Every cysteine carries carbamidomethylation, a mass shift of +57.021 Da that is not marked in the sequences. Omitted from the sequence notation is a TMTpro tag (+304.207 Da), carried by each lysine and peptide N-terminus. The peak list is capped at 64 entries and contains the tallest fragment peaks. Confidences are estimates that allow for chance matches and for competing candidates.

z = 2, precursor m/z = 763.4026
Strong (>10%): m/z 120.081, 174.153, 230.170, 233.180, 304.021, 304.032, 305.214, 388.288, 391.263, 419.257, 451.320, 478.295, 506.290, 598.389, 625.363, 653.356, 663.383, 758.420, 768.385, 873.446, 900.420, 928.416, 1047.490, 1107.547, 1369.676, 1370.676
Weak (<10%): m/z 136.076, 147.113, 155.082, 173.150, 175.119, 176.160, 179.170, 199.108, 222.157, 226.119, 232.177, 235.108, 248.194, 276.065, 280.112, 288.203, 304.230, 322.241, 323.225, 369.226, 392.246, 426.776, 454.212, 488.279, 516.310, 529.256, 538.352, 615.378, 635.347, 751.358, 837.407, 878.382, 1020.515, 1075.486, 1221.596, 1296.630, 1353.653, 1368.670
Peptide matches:
* NSFDCFK (very high)
Modifications: only the fixed ones
Calculated monoisotopic mass: 1524.7892 Da
Share of listed intensity explained: 57%
Bond coverage: 6 of 6
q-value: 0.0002
Annotated peaks: 120.081 [Imm-F], 235.108 [int. SF], 276.065 [int. DC], 305.214 [whole tag], 391.263 [a1], 419.257 [b1], 451.320 [y1], 478.295 [a2], 488.279 [b2-H2O], 506.290 [b2], 598.389 [y2], 625.363 [a3], 635.347 [b3-H2O], 653.356 [b3], 751.358 [b4-NH3], 758.420 [y3], 768.385 [b4], 873.446 [y4], 900.420 [a5], 928.416 [b5], 1020.515 [y5], 1047.490 [a6], 1075.486 [b6], 1107.547 [y6]

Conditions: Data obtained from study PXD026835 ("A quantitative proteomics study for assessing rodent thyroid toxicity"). Species: Rattus norvegicus. Sample details: strain: Wistar (RjHan:WI), male; material: liver; fraction: 1. The digesting enzyme was trypsin. Instrument = Q Exactive HF; fragmentation = HCD.